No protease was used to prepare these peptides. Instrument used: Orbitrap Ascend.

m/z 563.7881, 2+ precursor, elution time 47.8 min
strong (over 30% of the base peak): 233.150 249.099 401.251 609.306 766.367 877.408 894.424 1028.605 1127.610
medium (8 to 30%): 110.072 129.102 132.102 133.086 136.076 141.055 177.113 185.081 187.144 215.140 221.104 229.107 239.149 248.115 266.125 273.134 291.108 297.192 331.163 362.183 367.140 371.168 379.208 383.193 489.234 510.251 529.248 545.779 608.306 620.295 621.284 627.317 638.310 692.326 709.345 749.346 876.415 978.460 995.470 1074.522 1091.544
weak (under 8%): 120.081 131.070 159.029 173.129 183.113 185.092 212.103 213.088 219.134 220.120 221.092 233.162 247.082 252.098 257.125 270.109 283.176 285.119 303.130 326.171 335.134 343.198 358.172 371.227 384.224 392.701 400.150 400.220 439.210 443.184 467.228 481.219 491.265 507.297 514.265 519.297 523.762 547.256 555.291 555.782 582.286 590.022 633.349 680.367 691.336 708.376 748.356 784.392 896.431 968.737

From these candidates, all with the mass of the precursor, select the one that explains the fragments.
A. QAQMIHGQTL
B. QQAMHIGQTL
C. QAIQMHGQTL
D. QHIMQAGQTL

D: QHIMQAGQTL.

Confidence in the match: 99%
Annotated peaks:
132.10  y1
233.15  y2
748.36  y7
266.13  b2
379.21  b3
510.25  b4
638.31  b5
709.35  b6
766.37  b7
894.42  b8
995.47  b9
215.14  y2-H2O
343.20  y3-H2O
400.22  y4-H2O
248.12  b2-H2O
249.10  b2-NH3
362.18  b3-NH3
620.30  b5-H2O
621.28  b5-NH3
691.34  b6-H2O
692.33  b6-NH3
749.35  b7-NH3
876.42  b8-H2O
877.41  b8-NH3
978.46  b9-NH3
489.23  b9-H2O^2
257.13  internal QAG
358.17  internal AGQT
110.07  Imm-H